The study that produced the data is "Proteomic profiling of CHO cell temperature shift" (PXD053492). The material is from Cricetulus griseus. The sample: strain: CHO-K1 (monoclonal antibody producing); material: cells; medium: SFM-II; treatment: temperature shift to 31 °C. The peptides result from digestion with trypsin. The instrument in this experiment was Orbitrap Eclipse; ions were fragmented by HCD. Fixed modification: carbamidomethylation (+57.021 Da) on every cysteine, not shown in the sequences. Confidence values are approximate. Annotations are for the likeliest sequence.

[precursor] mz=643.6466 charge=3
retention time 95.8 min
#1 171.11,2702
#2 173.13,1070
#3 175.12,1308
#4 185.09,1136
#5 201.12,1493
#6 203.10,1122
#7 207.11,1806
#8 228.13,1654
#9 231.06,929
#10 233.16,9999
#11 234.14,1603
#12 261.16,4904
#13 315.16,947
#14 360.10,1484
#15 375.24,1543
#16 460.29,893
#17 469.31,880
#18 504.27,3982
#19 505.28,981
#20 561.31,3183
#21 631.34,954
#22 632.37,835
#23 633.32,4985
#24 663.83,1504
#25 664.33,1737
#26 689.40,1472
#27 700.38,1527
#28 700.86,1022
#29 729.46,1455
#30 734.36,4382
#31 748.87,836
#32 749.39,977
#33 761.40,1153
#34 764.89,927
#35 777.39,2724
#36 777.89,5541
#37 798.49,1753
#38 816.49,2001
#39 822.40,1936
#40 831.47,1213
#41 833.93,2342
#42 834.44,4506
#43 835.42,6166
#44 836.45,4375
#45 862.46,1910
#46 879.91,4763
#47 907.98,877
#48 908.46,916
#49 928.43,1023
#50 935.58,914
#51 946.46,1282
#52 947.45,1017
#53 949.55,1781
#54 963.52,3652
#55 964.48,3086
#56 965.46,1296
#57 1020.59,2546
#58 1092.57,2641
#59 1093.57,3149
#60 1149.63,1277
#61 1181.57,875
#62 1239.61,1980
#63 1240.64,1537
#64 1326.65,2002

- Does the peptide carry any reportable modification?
  None.

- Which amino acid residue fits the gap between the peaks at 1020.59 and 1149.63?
  The separation is 129.04, consistent with glutamate (E) at residue mass 129.04.

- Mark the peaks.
  234.14 [y2+ +SK]; 561.31 [y5+ +PVM]; 689.40 [y6+ +K]; 949.55 [y8+ +IF]; 1020.59 [y9+ +A]; 1149.63 [y10+ +E]; 764.89 [y13++ +ESY]; 822.40 [y14++ +D]; 879.91 [y15++ +D]; 171.11 [b2+ +GI]

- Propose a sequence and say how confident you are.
  GIDDESYEAIFKPVMSK
ID confidence: 99%
Alternatives: n/a

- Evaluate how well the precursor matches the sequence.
  With a calculated m/z of 643.6485, the error comes to -3.0 ppm.

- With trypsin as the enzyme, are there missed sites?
  No site was missed.